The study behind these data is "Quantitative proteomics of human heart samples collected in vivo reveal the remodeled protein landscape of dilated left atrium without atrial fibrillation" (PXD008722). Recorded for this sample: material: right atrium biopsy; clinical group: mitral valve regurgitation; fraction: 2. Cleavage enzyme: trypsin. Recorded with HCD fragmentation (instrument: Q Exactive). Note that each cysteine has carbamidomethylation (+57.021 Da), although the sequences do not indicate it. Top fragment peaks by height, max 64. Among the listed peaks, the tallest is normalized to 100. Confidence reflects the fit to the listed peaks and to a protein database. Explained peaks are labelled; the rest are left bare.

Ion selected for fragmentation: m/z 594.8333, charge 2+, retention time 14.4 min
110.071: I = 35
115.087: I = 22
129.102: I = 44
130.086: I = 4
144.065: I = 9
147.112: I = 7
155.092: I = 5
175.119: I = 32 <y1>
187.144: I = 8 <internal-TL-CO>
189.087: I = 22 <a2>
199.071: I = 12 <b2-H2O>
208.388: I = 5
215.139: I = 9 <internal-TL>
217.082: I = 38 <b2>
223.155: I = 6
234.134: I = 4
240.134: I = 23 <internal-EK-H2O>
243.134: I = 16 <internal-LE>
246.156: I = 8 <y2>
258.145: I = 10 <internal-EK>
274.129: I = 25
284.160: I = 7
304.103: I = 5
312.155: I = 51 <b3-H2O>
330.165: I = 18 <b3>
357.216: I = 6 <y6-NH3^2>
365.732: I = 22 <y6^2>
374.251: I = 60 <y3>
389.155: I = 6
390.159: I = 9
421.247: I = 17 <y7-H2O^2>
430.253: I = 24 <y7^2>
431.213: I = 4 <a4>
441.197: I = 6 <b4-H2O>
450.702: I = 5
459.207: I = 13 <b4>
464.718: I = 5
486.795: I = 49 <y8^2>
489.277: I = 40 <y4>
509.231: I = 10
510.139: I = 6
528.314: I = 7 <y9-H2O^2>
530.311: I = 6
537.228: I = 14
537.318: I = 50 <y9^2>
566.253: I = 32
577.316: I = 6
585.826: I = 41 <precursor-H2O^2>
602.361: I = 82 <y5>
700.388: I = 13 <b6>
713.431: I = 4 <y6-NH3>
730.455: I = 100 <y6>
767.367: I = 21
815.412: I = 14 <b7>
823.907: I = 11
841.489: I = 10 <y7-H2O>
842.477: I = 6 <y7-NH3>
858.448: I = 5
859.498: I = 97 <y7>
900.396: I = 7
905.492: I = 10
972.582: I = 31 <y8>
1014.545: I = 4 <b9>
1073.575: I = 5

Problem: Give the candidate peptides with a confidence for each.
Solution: DTLEKIDKAR, probability 99%

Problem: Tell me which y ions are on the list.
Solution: y1, y2, y3, y4, y5, y6, y7, y8 and y9.

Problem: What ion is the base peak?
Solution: The ion y6 accounts for m/z 730.455: the last 6 residues (KIDKAR), charge 1+.

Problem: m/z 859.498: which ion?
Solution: Assignment for m/z 859.498: y7, i.e. the last 7 residues (EKIDKAR), charge 1+.

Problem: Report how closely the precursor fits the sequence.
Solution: Taking 594.8328 as the calculated m/z, the error equals +0.9 ppm.